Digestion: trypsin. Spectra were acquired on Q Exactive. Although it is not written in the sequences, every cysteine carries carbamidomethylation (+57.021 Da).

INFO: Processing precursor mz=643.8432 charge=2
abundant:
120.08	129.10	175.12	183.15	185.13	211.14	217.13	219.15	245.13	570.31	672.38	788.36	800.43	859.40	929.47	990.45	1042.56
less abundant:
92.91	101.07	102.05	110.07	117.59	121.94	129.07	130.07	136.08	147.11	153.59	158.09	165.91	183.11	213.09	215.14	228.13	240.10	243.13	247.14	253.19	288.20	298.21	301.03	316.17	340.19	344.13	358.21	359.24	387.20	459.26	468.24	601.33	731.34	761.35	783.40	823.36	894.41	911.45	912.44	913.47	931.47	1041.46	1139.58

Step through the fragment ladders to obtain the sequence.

The precursor at m/z 643.8432, charge 2+, has a neutral mass of 1285.672 Da.

Starting from water plus a proton (19.018), the y series reads from the C-terminus:
y1 175.12: +156.10 = R
y2 288.20: +113.08 = L/I
y3 359.24: +71.04 = A
y5 601.33: +242.09 = perhaps N + Q (order unknown)
y6 672.38: +71.05 = A
y7 800.43: +128.05 = Q
y8 929.47: +129.04 = E
y9 1042.56: +113.09 = L/I
Step from the final y ion to the whole peptide (MH+): 244.12 = perhaps F + P, or L/I + M (order unknown)

For the b series, read from the N-terminus and start from a proton (1.007):
b2 245.13: +244.12 = perhaps F + P, or L/I + M (order unknown)
b3 358.21: +113.08 = L/I

These steps get as far as [244.12]LEQA[242.09]ALR, leaving the gaps open. L is written for L/I.

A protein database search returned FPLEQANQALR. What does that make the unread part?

244.12: FP, 244.121 by calculation
242.09: NQ, 242.102 by calculation
Its calculated mass is 1285.678 Da, and the precursor gives 1285.672.

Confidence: confident, 99%
Peak assignments: 101.07 -> imm(Q) | 102.05 -> imm(E) | 120.08 -> imm(F) | 158.09 -> y1-NH3 | 175.12 -> y1 | 183.15 -> internal-PL-CO | 185.13 -> internal-AL | 211.14 -> internal-PL | 215.14 -> internal-LE-CO | 217.13 -> a2 | 243.13 -> internal-LE | 245.13 -> b2 | 288.20 -> y2 | 340.19 -> internal-PLE | 358.21 -> b3 | 359.24 -> y3 | 468.24 -> internal-PLEQ | 570.31 -> y10^2+ | 601.33 -> y5 | 672.38 -> y6 | 783.40 -> y7-NH3 | 800.43 -> y7 | 912.44 -> y8-NH3 | 929.47 -> y8 | 1042.56 -> y9